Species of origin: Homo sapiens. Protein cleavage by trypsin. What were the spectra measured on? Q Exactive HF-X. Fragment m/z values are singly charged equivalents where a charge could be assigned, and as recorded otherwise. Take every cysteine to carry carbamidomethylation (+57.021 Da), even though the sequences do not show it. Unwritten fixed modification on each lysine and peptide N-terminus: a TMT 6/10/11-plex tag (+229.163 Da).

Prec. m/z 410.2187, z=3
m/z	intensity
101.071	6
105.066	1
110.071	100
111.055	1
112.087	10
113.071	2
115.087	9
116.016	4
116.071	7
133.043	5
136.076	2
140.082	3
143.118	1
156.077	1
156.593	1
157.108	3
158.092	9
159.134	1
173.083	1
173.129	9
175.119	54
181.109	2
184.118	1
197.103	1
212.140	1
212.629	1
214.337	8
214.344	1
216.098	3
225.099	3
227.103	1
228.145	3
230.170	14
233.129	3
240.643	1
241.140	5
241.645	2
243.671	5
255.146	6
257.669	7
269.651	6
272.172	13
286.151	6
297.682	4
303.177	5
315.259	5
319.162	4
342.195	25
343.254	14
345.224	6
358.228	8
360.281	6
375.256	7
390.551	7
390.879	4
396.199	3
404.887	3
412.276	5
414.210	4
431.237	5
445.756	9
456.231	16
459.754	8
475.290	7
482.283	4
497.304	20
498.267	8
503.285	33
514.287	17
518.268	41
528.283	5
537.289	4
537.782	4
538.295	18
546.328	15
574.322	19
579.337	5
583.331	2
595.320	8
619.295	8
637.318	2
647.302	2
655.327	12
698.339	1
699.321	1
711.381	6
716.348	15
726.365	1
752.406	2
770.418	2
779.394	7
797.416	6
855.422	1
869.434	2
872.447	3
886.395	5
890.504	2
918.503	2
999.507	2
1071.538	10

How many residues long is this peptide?
It has 8 residues.

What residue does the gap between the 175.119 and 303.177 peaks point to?
The peaks are 128.058 apart, matching glutamine (Q) with residue mass 128.059.

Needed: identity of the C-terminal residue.
Arginine, i.e. R.

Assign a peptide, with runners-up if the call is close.
1. LCAHSQQR (confidence 0.99)

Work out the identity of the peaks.
* 101.07 = imm Q
* 110.07 = imm H
* 112.09 = imm R-NH3
* 133.04 = imm C(cam)
* 157.11 = y1-H2O
* 158.09 = y1-NH3
* 175.12 = y1
* 197.10 = internal-HS-CO
* 216.10 = internal-SQ
* 225.10 = internal-HS
* 230.17 = whole tag
* 286.15 = y2-NH3
* 303.18 = y2
* 315.26 = a1
* 319.16 = y5-H2O^2
* 343.25 = b1
* 414.21 = y3-NH3
* 431.24 = y3
* 475.29 = a2
* 503.29 = b2
* 518.27 = y4
* 546.33 = a3
* 574.32 = b3
* 637.32 = y5-H2O
* 655.33 = y5
* 711.38 = b4
* 726.37 = y6
* 886.40 = y7

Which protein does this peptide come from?
Glypican-3 (GPC3, P51654), residues 348 to 355.

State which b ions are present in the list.
b1, b2, b3 and b4.

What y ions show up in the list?
y1, y2, y3, y4, y5, y6 and y7.